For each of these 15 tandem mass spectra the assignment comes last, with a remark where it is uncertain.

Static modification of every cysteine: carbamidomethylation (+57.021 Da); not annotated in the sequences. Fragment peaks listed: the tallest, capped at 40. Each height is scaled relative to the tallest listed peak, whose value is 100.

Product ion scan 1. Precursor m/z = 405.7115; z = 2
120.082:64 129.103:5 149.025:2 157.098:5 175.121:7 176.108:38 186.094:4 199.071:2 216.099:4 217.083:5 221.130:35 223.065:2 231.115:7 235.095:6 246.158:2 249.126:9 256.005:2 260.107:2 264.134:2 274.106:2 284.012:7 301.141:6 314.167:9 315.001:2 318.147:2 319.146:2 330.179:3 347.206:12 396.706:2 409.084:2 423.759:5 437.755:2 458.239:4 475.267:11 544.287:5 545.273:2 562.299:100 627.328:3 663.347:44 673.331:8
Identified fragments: y1 at 175.12 | y2 at 246.16 | y3 at 347.21 | y4 at 475.27 | y5 at 562.30 | y6 at 663.35 | b2 at 249.13 | y3-NH3 at 330.18 | y4-NH3 at 458.24 | y5-H2O at 544.29 | y5-NH3 at 545.27 | b2-H2O at 231.12 | b3-H2O at 318.15 | a2 at 221.13 | parent-H2O²⁺ at 396.71 | int. SQ at 216.10 | Imm-F at 120.08
Peptide call: FTSQTAR, 0.99
Modifications: none
Order not fixed by the main ion series: none

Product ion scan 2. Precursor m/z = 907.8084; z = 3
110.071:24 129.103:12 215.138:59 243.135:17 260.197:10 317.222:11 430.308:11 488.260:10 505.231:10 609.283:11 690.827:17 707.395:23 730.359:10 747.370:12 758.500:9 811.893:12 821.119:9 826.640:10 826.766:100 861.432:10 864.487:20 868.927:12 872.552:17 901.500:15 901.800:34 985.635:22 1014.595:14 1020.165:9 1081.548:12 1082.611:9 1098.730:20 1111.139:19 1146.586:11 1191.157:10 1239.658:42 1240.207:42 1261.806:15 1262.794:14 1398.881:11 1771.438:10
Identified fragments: y2 at 260.20 | y3 at 317.22 | y4 at 430.31 | y20²⁺ at 1082.61 | y21²⁺ at 1111.14 | y22²⁺ at 1191.16 | y23²⁺ at 1239.66 | b2 at 243.14 | b13²⁺ at 730.36 | b14²⁺ at 811.89 | y1-H2O at 129.10 | a2 at 215.14 | parent-NH3³⁺ at 901.80 | Imm-H at 110.07
Peptide call: ELPCGHTQTVQAHYILNGGTLLGLK with an M+1 precursor, 0.55

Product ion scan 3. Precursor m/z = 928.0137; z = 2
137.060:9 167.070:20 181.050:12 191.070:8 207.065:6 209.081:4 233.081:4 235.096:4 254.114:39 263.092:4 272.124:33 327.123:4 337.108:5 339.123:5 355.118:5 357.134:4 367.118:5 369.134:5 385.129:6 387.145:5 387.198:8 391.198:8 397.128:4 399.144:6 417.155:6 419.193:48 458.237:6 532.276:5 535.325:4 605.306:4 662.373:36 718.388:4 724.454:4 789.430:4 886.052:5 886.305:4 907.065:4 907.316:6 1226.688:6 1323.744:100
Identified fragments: y3 at 387.20 | y4 at 458.24 | y5 at 605.31 | y6 at 718.39 | y7 at 789.43 | y11 at 1226.69 | y12 at 1323.74 | y12²⁺ at 662.37 | b2 at 272.12 | b3 at 419.19 | b4 at 532.28 | b2-H2O at 254.11 | a3 at 391.20 | int. PPNLL at 535.33
Peptide call: [Acetyl]-TQFLPPNLLALFAPRD, 0.99
Modifications: acetylation on the N-terminus
Order not fixed by the main ion series: T1-Q2, P6-L9, P14-D16

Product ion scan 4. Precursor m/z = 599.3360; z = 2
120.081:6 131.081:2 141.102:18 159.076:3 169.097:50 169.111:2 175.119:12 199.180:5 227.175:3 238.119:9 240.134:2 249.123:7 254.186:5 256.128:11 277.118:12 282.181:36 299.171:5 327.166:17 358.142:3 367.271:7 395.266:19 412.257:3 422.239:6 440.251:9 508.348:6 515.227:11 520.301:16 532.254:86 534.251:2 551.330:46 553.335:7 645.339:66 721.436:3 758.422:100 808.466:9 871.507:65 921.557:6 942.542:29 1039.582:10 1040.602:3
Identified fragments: y1 at 175.12 | y4 at 532.25 | y5 at 645.34 | y6 at 758.42 | y7 at 871.51 | y8 at 942.54 | y9²⁺ at 520.30 | b2 at 159.08 | b3 at 256.13 | b4 at 327.17 | b5 at 440.25 | b6 at 553.34 | y4-NH3 at 515.23 | b3-H2O at 238.12 | b5-H2O at 422.24 | a2 at 131.08 | a4 at 299.17 | a5 at 412.26 | int. PA-CO at 141.10 | int. PA at 169.10 | int. IL-CO at 199.18 | int. IL at 227.18 | int. PAI at 282.18 | int. PME at 358.14 | int. PAIL at 395.27 | int. PAILL at 508.35
Peptide call: ASPAILLPMER, 0.99
Modifications: none
Order not fixed by the main ion series: A1-S2, P8-E10

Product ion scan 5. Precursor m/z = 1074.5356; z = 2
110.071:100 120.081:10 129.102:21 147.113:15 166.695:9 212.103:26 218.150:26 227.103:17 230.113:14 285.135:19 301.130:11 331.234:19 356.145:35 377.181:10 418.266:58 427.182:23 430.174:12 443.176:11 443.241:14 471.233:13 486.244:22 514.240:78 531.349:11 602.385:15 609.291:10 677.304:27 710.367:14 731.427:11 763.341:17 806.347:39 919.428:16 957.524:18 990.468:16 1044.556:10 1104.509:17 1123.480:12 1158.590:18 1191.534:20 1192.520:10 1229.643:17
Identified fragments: y1 at 147.11 | y2 at 218.15 | y3 at 331.23 | y4 at 418.27 | y5 at 531.35 | y6 at 602.39 | y7 at 731.43 | y9 at 957.52 | y10 at 1044.56 | y11 at 1158.59 | y12 at 1229.64 | b2 at 230.11 | b3 at 377.18 | b4 at 514.24 | b5 at 677.30 | b6 at 806.35 | b7 at 919.43 | b8 at 990.47 | b9 at 1104.51 | b10 at 1191.53 | y1-H2O at 129.10 | b2-H2O at 212.10 | a4 at 486.24 | int. PE at 227.10 | int. FH at 285.14 | int. HY at 301.13 | int. PEE at 356.15 | int. PEEA at 427.18 | int. HYE at 430.17 | int. SPEE at 443.18 | Imm-H at 110.07 | Imm-F at 120.08
Peptide call: [Carbamyl]-SVFHYEIANSPEEAISLAK, 0.99
Modifications: carbamylation on the N-terminus
Order not fixed by the main ion series: S1-V2, P11-E12

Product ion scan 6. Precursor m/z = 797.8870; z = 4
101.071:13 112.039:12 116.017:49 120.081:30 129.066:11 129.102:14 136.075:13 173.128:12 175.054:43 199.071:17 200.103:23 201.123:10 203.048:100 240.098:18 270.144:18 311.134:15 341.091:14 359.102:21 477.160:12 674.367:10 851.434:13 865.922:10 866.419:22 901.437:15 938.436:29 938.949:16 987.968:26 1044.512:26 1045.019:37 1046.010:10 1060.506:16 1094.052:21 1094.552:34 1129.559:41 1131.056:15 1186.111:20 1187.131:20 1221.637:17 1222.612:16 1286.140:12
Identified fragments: y7 at 851.43 | y15²⁺ at 938.44 | y16²⁺ at 987.97 | y17²⁺ at 1044.51 | y18²⁺ at 1094.05 | y19²⁺ at 1129.56 | y20²⁺ at 1186.11 | y21²⁺ at 1221.64 | b1 at 203.05 | y1-H2O at 129.10 | b3-H2O at 359.10 | a1 at 175.05 | int. SL-CO at 173.13 | int. QA at 200.10 | int. SL at 201.12 | Imm-Q at 101.07 | Imm-F at 120.08 | Imm-Y at 136.08 | y17²⁺ iso1 at 1045.02 | y18²⁺ iso1 at 1094.55
Peptide call: [Acetyl]-CSSLEQALAVLVTTFHKYSCQEGDKFK, 0.90
Modifications: acetylation on the N-terminus
Order not fixed by the main ion series: S2-Q6, T13-C20, Q21-K27

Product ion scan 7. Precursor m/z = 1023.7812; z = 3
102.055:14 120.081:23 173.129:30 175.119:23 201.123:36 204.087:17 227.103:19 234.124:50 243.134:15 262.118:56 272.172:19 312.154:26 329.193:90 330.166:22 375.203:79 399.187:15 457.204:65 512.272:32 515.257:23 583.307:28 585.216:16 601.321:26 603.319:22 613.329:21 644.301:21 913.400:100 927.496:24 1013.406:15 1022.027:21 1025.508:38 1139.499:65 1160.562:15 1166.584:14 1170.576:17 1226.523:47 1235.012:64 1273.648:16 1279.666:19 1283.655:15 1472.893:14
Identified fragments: y1 at 175.12 | y3 at 329.19 | y5 at 515.26 | y6 at 644.30 | y9 at 913.40 | y9²⁺ at 457.20 | y11 at 1139.50 | y12 at 1226.52 | y24²⁺ at 1235.01 | b2 at 201.12 | b3 at 330.17 | b6 at 601.32 | b3-H2O at 312.15 | b4-H2O at 399.19 | b5-H2O at 512.27 | b6-H2O at 583.31 | a2 at 173.13 | int. PE at 227.10 | int. LE at 243.13 | int. PGDEGE at 585.22 | Imm-E at 102.06
Peptide call: SLESLAPPESTDEGAETESPEPGDEGEPGR, 0.90
Modifications: none
Order not fixed by the main ion series: S1-L2, S4-A6, P7-E18, P20-E21, P22-D24, G26-E27, P28-G29

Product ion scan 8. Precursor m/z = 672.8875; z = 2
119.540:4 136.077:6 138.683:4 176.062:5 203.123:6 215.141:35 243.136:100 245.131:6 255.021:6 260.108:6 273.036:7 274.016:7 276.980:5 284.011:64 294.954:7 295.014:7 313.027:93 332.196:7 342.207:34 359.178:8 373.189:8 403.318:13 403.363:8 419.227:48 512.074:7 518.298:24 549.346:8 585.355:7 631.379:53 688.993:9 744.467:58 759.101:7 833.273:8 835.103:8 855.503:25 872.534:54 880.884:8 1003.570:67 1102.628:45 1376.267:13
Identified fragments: y4 at 332.20 | y5 at 419.23 | y6 at 518.30 | y7 at 631.38 | y8 at 744.47 | y9 at 872.53 | y10 at 1003.57 | y11 at 1102.63 | b2 at 243.14 | b3 at 342.21 | y9-NH3 at 855.50 | a2 at 215.14 | int. MQ at 260.11 | int. VMQ at 359.18
Peptide call: LEVMQILVSGGAK, 0.99
Modifications: none
Order not fixed by the main ion series: L1-E2, G10-K13

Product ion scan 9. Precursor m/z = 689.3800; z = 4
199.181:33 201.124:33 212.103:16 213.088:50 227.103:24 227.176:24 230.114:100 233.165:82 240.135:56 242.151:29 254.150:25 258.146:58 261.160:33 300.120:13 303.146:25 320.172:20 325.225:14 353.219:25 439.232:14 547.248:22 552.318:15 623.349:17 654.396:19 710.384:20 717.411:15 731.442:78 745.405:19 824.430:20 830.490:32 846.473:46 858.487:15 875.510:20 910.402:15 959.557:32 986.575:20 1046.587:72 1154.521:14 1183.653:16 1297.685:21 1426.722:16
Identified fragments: y7 at 731.44 | y8 at 846.47 | y9 at 959.56 | y10 at 1046.59 | y11 at 1183.65 | y13 at 1297.69 | y14 at 1426.72 | int. VAS-H2O at 240.14 | int. VAS at 258.15
Peptide call: AFREGKVASLIGVEGGHSIDSSLGVLR, 0.90
Modifications: none
Order not fixed by the main ion series: A1-V13, S21-R27

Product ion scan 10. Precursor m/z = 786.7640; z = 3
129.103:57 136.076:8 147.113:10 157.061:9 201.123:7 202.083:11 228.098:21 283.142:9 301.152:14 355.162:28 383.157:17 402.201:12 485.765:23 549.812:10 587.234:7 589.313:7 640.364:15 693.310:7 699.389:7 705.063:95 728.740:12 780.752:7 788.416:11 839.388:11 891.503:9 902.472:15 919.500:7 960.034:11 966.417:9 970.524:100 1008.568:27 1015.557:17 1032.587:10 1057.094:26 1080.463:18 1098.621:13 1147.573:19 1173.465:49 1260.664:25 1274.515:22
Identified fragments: y1 at 147.11 | y8 at 970.52 | y8²⁺ at 485.77 | y9 at 1098.62 | y9²⁺ at 549.81 | y15²⁺ at 891.50 | y16²⁺ at 960.03 | y17²⁺ at 1008.57 | y18²⁺ at 1057.09 | y18³⁺ at 705.06 | y19³⁺ at 728.74 | b11 at 1147.57 | b12 at 1260.66 | y1-H2O at 129.10 | b2-H2O at 157.06 | b3-H2O at 228.10 | parent-H2O³⁺ at 780.75 | int. PEQ at 355.16
Peptide call: SSAPPHTILNELKPEQVEQLK, 0.90
Modifications: none
Order not fixed by the main ion series: T7-E11, P14-L20

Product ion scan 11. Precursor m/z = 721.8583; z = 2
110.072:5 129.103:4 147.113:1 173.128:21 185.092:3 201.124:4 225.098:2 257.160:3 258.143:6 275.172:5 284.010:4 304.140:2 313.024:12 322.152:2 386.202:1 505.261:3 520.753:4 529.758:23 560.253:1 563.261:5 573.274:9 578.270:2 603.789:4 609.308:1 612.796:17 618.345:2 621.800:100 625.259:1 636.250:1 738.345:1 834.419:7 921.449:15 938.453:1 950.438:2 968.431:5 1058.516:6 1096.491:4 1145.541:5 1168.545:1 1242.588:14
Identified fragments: y1 at 147.11 | y2 at 275.17 | y4 at 505.26 | y5 at 618.35 | y7 at 834.42 | y8 at 921.45 | y9 at 1058.52 | y9²⁺ at 529.76 | y10 at 1145.54 | y10²⁺ at 573.27 | y11 at 1242.59 | y11²⁺ at 621.80 | b2 at 201.12 | b9 at 938.45 | b11 at 1168.55 | y1-H2O at 129.10 | y2-H2O at 257.16 | y2-NH3 at 258.14 | y3-H2O at 386.20 | y9-H2O²⁺ at 520.75 | y11-H2O²⁺ at 612.80 | a2 at 173.13 | int. PS at 185.09 | int. SH at 225.10 | int. PSH-H2O at 304.14 | int. PSH at 322.15 | int. PSHSSE at 625.26 | Imm-H at 110.07
Peptide call: SIPSHSSELTEQK, 0.99
Modifications: none
Order not fixed by the main ion series: S1-I2, S7-E8, T10-E11

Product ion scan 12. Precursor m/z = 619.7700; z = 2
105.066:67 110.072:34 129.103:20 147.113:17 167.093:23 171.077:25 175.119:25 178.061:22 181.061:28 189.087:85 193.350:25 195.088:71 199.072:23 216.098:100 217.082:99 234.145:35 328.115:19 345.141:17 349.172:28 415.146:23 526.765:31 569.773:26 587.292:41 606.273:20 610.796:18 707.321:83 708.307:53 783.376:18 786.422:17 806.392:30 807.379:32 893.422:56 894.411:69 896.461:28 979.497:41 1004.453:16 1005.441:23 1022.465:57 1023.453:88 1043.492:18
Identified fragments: y1 at 147.11 | y2 at 234.15 | y3 at 349.17 | y5 at 606.27 | y6 at 707.32 | y7 at 806.39 | y8 at 893.42 | y9 at 1022.47 | b2 at 217.08 | y1-H2O at 129.10 | y9-H2O at 1004.45 | y9-NH3 at 1005.44 | b2-H2O at 199.07 | b3-H2O at 328.12 | b4-H2O at 415.15 | a2 at 189.09
Peptide call: SQ[Deamidated]ESVTEQDSK, 0.60 or SQESVTEQDSK with an M+1 precursor, 0.30

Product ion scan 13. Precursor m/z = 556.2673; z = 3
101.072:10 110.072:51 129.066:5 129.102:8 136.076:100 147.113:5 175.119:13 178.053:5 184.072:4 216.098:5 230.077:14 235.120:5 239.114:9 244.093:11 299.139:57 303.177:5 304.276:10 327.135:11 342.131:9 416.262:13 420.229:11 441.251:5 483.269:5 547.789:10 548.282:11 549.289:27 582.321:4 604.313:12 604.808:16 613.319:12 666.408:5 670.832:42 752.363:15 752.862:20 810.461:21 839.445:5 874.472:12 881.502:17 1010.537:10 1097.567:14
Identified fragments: y1 at 175.12 | y2 at 303.18 | y3 at 416.26 | y5 at 666.41 | y7 at 810.46 | y8 at 881.50 | y8²⁺ at 441.25 | y9 at 1010.54 | y10 at 1097.57 | y10²⁺ at 549.29 | y11²⁺ at 613.32 | y12²⁺ at 670.83 | y13²⁺ at 752.36 | b2 at 327.14 | y11-H2O²⁺ at 604.31 | y11-NH3²⁺ at 604.81 | a2 at 299.14 | int. AG at 129.07 | int. QS at 216.10 | int. N[Deamidated]Q at 244.09 | Imm-Q at 101.07 | Imm-H at 110.07 | Imm-Y at 136.08 | y13²⁺ iso1 at 752.86
Peptide call: YYN[Deamidated]QSEAGSHIIQR, 0.95
Modifications: deamidation on N3
Order not fixed by the main ion series: G8-S9, H10-I11

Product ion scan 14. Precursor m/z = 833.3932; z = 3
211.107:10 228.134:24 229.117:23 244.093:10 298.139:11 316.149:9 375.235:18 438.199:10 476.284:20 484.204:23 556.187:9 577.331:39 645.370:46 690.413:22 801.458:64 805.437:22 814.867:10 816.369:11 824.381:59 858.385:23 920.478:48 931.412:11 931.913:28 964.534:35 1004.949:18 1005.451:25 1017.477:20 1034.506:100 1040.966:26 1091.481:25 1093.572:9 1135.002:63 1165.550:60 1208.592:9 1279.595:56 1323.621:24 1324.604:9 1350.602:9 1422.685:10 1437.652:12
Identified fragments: y3 at 375.24 | y4 at 476.28 | y5 at 577.33 | y6 at 690.41 | y7 at 805.44 | y8 at 920.48 | y9 at 1034.51 | y10 at 1165.55 | y11 at 1279.60 | y13 at 1437.65 | y9-NH3 at 1017.48 | y15-H2O²⁺ at 824.38 | int. ID at 229.12 | int. IDS-H2O at 298.14 | int. IDS at 316.15
Peptide call: YAEAQLRIDSANMNDDITTSLR with an M+1 precursor, 0.45 or YAEAQ[Deamidated]LRIDSANMNDDITTSLR, 0.30 or YAEAQLR[Deamidated]IDSANMNDDITTSLR, 0.05

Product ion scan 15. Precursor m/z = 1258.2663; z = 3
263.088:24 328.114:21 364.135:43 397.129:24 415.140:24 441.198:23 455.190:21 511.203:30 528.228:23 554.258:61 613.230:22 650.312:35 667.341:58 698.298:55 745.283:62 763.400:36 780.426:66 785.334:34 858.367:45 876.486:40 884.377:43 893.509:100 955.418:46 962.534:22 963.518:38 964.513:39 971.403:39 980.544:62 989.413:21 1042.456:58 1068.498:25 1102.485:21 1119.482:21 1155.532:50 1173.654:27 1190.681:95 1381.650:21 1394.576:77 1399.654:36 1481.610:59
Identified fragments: y2 at 263.09 | y3 at 364.14 | y4 at 511.20 | y11 at 1394.58 | y12 at 1481.61 | b7 at 780.43 | b8 at 893.51 | b9 at 980.54 | b11 at 1190.68 | b7-NH3 at 763.40 | b8-NH3 at 876.49 | b9-H2O at 962.53 | b9-NH3 at 963.52 | b11-NH3 at 1173.65 | int. PDD at 328.11 | int. PDDI at 441.20 | int. PENN at 455.19 | int. PENNV at 554.26 | int. PENNVL at 667.34 | int. PDDIEQ at 698.30 | b9-NH3 iso1 at 964.51
Peptide call: LLPENNVLSPLPSQAMDDLMLSPDDIEQWFTED, 0.90
Modifications: none
Order not fixed by the main ion series: L1-V7, P10-L11, P12-L21, P23-W29, E32-D33

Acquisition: The sample material stems from Homo sapiens. Peptides were fragmented with HCD.